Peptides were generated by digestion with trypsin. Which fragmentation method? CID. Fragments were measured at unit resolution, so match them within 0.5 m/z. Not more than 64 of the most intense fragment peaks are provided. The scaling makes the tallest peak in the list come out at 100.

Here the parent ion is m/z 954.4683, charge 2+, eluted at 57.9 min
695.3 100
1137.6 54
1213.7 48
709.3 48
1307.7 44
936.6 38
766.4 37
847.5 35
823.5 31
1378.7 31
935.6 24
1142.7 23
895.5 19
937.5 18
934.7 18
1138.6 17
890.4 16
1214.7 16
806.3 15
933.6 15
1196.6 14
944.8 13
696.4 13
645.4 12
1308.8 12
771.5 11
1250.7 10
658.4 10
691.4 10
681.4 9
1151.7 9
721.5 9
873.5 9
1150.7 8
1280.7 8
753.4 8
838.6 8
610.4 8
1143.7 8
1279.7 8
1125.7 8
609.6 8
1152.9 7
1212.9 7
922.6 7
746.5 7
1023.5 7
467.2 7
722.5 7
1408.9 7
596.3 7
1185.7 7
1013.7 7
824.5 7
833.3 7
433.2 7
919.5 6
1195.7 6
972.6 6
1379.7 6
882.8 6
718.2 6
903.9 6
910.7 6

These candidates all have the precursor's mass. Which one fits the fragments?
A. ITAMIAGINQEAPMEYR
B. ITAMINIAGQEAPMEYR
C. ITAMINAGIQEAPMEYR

A

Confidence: near certain
Assignments: y3 (467.2), y11-H2O^2 (645.4), b7 (658.4), y5 (695.3), y5 M+1 (696.4), y13^2 (746.5), b8-H2O (753.4), y6 (766.4), b8 (771.5), y15-H2O^2 (838.6), y15^2 (847.5), y7 (895.5), b10 (1013.7), y8 (1023.5), b11-NH3 (1125.7), y9 (1137.6), y9 M+1 (1138.6), b11 (1142.7), b11 M+1 (1143.7), a12 (1185.7), b12-H2O (1195.7), b12-NH3 (1196.6), b12 (1213.7), b12 M+1 (1214.7), y10 (1250.7), y11 (1307.7), y11 M+1 (1308.8), y12 (1378.7), y12 M+1 (1379.7)